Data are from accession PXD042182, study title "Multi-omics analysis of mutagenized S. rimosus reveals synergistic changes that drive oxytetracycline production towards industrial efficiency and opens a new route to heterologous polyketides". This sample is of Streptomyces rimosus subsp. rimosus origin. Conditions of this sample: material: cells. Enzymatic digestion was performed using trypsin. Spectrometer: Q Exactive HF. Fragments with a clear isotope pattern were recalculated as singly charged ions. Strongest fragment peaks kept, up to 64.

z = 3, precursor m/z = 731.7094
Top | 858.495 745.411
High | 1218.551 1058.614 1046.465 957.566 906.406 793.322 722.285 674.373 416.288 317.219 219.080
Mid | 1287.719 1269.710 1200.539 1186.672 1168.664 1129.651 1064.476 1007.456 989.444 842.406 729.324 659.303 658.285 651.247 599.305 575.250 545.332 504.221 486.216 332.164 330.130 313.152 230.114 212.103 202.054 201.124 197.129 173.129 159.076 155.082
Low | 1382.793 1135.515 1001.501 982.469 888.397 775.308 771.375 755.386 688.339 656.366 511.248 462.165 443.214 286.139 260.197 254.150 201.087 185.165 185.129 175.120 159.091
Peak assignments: 260.197 (y2 +LK), 317.219 (y3 +G), 416.288 (y4 +V), 545.332 (y5 +E), 674.373 (y6 +E), 745.411 (y7 +A), 858.495 (y8 +I), 957.566 (y9 +V), 1058.614 (y10 +T), 1129.651 (y11 +A), 1186.672 (y12 +G), 1287.719 (y13 +T), 219.080 (b2 +AM[+15.9949]), 332.164 (b3 +L), 651.247 (b6 +GDM[+15.9949]), 722.285 (b7 +A), 793.322 (b8 +A), 906.406 (b9 +L), 1007.456 (b10 +T), 1064.476 (b11 +G), 1135.515 (b12 +A), 656.366 (y6-H2O), 1168.664 (y12-H2O), 1269.710 (y13-H2O), 1382.793 (y14-H2O), 155.082 (b2-CH4SO), 658.285 (b7-CH4SO), 729.324 (b8-CH4SO), 775.308 (b8-H2O), 842.406 (b9-CH4SO), 888.397 (b9-H2O), 989.444 (b10-H2O), 1046.465 (b11-H2O), 1218.551 (b13-H2O), 159.076 (internal-TG), 173.129 (internal-TV-CO), 185.129 (internal-AL), 201.087 (internal-AE), 201.124 (internal-TV), 212.103 (internal-TGA-H2O), 230.114 (internal-TGA), 286.139 (internal-LGD), 330.130 (internal-AEE), 443.214 (internal-IAEE)
Sequence: AM[+15.9949]LGDM[+15.9949]AALTGATVIAEEVGLK [secure, 99%]
Elemental formula: C93H161N23O33S2
Matched intensity: 86%
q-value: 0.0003
From protein: Chaperonin GroEL (groL2, A0ABY3Z609)
Location: 287-308
Measured neutral mass: 2192.106 Da